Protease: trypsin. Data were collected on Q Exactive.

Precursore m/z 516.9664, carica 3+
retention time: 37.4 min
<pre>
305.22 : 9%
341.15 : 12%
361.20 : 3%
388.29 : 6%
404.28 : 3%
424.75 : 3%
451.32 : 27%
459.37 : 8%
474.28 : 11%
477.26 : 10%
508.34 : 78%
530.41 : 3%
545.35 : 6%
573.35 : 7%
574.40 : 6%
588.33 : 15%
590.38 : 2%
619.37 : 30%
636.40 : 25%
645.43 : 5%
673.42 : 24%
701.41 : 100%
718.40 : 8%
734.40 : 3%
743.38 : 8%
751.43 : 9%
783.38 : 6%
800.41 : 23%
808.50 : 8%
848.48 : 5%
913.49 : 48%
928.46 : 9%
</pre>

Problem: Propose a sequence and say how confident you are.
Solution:
1. IGFRVQPDQGK[TMTpro]: almost certain, 99%

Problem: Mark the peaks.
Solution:
mz,ion
305.22,whole tag
341.15,QPD internal
361.20,GFR internal
424.75,y5 2+
451.32,y1
474.28,b4
508.34,y2
545.35,a5
573.35,b5
619.37,y3-NH3
636.40,y3
673.42,a6
701.41,b6
718.40,y10 2+
734.40,y4-NH3
751.43,y4
848.48,y5
913.49,b8

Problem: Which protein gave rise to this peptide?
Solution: Polypeptide N-acetylgalactosaminyltransferase 5 (GALNT5, Q7Z7M9), residues 55 to 65.

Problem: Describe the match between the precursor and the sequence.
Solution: theoretical_mz=516.9654; error=+1.9 ppm.